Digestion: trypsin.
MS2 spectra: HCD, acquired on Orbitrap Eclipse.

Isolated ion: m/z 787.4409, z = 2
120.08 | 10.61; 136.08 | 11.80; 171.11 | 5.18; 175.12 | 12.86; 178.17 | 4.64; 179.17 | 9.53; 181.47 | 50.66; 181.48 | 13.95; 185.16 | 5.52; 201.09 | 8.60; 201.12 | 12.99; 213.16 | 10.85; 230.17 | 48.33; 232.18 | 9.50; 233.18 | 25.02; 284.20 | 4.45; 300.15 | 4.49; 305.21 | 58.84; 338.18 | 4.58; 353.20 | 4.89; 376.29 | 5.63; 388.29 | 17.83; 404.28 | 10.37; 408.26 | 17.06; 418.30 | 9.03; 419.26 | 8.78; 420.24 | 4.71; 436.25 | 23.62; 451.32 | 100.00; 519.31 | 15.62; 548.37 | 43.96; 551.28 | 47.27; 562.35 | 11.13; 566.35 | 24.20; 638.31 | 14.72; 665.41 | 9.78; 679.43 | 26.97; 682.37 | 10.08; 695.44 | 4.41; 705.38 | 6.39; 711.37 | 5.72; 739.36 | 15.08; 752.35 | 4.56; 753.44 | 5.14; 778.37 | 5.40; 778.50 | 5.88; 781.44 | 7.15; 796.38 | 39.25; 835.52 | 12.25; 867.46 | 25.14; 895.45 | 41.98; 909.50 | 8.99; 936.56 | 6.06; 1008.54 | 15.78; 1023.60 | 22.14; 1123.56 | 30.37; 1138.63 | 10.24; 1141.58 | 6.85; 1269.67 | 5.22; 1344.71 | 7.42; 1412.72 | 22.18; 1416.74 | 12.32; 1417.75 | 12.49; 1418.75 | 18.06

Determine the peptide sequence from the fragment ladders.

The precursor at m/z 787.4409, charge 2+, has a neutral mass of 1572.867 Da.

The y ladder begins at 19.018 (water plus a proton) and is read from the C-terminus:
y1 451.32: +432.30 = K(+304.21)
y2 566.35: +115.03 = D
y3 679.43: +113.08 = L/I
y4 778.50: +99.07 = V
y5 835.52: +57.02 = G
y6 936.56: +101.04 = T
y7 1023.60: +87.04 = S
y8 1138.63: +115.03 = D
Delta mass, final y ion to intact peptide (MH+): 435.24 = M with the terminal +304.21

Reading from the N-terminal end, the b series starts at a proton (1.007):
b1 436.25: +435.24 = M with the terminal +304.21
b2 551.28: +115.03 = D
b3 638.31: +87.03 = S
b4 739.36: +101.05 = T
b5 796.38: +57.02 = G
b6 895.45: +99.07 = V
b7 1008.54: +113.09 = L/I
b8 1123.56: +115.02 = D
Step from the last b ion to MH+ less water: 432.30 = K(+304.21)

matched_peptide = [TMTpro]-MDSTGVLDK[TMTpro]; calculated_mass = 1572.868 Da. Telling L from I takes more than these masses.

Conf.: 0.99
Peaks accounted for:
185.16  int(VL-CO)
213.16  int(VL)
305.21  whole tag
408.26  a1
436.25  b1
451.32  y1
551.28  b2
566.35  y2
638.31  b3
679.43  y3
711.37  a4
739.36  b4
778.37  b5-H2O
778.50  y4
796.38  b5
835.52  y5
867.46  a6
895.45  b6
936.56  y6
1008.54  b7
1023.60  y7
1123.56  b8
1138.63  y8